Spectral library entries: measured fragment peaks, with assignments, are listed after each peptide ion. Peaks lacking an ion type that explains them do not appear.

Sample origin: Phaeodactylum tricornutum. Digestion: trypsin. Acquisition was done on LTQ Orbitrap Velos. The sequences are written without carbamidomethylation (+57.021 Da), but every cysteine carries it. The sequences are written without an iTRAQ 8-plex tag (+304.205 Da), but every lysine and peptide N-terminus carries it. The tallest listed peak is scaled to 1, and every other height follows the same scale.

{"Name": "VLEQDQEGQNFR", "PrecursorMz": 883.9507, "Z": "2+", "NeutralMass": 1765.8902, "peaks": [[175.119,0.44,"y1"],[244.092,0.12,"int(QD)"],[322.187,0.14,"y2"],[376.283,0.24,"a1"],[404.277,1.00,"b1"],[419.205,0.16,"y3-NH3"],[436.230,0.12,"y3"],[517.360,0.23,"b2"],[621.310,0.48,"y5"],[646.405,0.15,"b3"],[750.354,0.13,"y6"],[861.385,0.15,"y7-NH3"],[878.411,0.77,"y7"],[889.492,0.11,"b5"],[993.439,0.16,"y8"],[1104.472,0.12,"y9-NH3"],[1121.495,0.27,"y9"],[1250.535,0.37,"y10"],[1363.622,0.64,"y11"]]}
Confidence: very strong, 99%